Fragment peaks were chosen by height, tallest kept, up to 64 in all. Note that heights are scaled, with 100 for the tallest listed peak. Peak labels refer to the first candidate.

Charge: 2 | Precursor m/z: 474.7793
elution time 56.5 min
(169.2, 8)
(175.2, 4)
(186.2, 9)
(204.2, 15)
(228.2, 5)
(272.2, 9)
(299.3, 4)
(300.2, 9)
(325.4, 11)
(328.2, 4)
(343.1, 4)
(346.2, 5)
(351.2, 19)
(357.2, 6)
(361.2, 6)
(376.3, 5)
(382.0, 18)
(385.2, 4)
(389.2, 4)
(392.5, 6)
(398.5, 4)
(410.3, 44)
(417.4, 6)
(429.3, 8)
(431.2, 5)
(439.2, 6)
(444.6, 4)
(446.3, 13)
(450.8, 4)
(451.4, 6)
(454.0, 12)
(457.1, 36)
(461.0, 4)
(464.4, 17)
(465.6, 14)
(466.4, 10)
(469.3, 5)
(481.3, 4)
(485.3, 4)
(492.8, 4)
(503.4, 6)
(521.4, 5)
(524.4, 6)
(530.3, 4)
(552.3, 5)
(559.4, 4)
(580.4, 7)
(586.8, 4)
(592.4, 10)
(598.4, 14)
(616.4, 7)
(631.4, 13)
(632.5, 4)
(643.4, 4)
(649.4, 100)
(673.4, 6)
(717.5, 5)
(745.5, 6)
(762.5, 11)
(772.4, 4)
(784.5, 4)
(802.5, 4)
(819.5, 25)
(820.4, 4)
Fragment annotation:
mz,ion
204.2,y(2) +GK
351.2,y(3) +F
464.4,y(4) +L
592.4,y(5) +K
649.4,y(6) +G
325.4,y(6)^2
762.5,y(7) +L
382.0,y(7)^2
819.5,y(8) +G
410.3,y(8)^2
300.2,b(3) +[+42.0106]-SGL
357.2,b(4) +G
485.3,b(5) +K
598.4,b(6) +L
802.5,b(8) +FG
186.2,y(2)-H2O
446.3,y(4)-H2O
631.4,y(6)-H2O
169.2,b(2)-H2O
580.4,b(6)-H2O
784.5,b(8)-H2O
272.2,a(3)
717.5,a(7)
820.4,y(8) 13C
Peptide call: [+42.0106]-SGLGKLFGK [near certain, 99%]
Modified residues: acetylation on the N-terminus
Molecular formula: C44H73N11O12
Share of listed intensity explained: 60%
Bonds covered: 8 of 8
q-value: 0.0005
Organism: Pogona vitticeps
Measured neutral mass: 947.544 Da
Residues whose order the peaks leave open: none

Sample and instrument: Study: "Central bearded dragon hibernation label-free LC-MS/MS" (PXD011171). The analysed material came from Pogona vitticeps. Enzyme used for proteolysis: trypsin. Measured on Orbitrap Fusion Lumos. Fragments were measured at unit resolution, so match them within 0.5 m/z.